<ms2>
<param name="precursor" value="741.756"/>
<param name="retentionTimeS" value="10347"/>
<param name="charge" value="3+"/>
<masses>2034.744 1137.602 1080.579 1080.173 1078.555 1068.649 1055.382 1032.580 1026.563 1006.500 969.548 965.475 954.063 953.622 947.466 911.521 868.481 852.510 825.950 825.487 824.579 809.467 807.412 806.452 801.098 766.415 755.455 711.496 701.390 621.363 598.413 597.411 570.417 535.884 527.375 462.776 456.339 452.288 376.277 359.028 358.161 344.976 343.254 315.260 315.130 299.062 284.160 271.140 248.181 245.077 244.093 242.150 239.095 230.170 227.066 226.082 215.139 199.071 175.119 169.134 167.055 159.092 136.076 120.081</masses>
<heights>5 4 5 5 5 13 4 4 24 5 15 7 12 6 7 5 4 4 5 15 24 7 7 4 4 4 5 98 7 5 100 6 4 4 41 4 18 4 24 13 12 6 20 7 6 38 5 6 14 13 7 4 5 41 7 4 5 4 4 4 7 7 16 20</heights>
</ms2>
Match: (+229.16)-LLAALLEDEGGSGRPLLQAA [99%]
Formula: C95[13C]4H168N25[15N]O31; Intensity explained: 62%; Cleavages seen: 13 of 19; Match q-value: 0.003; Protein match: Talin-1 (TLN1, Q9Y490); Location: 593-612; Termini: one end was not made by the enzyme
Peak identities:
598.413	b4
711.496	b5
527.375	b3
230.170	tag ion
1026.563	y11
824.579	b6
343.254	b1
456.339	b2
969.548	y10
825.487	y8
245.077	ED internal
1068.649	b8
358.161	LED internal
315.260	a1
227.066	ED-18 internal
244.093	EGG internal
953.622	b7
271.140	y3-18
911.521	b16(2+)
1137.602	y12-18
570.417	a4
242.150	LQ internal
226.082	EGG-18 internal
452.288	PLLQ internal
806.452	b14(2+)

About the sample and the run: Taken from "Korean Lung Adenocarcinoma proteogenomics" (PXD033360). Taxon: Homo sapiens. Experimental condition: material: lung tissue; clinical group: never-smoker lung adenocarcinoma without EGFR or ALK alteration; extract: tryptic peptides, high-pH reversed-phase fraction, global proteome; fraction: 10. Proteins were subjected to digestion with trypsin. Spectra were recorded on Q Exactive using HCD fragmentation.